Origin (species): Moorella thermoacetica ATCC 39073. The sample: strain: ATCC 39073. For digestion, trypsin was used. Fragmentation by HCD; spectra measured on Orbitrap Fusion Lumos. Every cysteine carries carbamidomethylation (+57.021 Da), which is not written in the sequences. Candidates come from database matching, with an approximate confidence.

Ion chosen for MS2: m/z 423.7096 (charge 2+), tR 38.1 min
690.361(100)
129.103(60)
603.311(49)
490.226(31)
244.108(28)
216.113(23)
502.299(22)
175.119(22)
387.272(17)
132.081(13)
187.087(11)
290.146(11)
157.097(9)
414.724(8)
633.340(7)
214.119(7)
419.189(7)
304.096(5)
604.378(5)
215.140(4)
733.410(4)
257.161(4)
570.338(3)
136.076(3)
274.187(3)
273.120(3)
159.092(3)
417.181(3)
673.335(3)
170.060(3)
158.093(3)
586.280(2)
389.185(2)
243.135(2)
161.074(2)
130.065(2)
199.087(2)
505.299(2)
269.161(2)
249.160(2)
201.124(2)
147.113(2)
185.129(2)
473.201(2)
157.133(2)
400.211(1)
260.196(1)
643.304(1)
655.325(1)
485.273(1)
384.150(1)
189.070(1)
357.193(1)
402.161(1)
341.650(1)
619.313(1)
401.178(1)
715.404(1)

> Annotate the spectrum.
- y1, 175.12
- y2, 290.15
- y3, 419.19
- y4, 490.23
- y5, 603.31
- b2, 244.11
- b3, 357.19
- y1-NH3, 158.09
- y2-NH3, 273.12
- y3-H2O, 401.18
- y3-NH3, 402.16
- y4-NH3, 473.20
- y5-NH3, 586.28
- a2, 216.11
- immonium W, 159.09

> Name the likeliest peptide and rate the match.
GWLAEDR
Chance of being right: 99%
Another precursor seems to contribute: GVGMDIVR/2 at m/z 423.73, with b2 157.10, b3 214.12, y2 274.19, y3 387.27, y4 502.30, y5 633.34, y6 690.36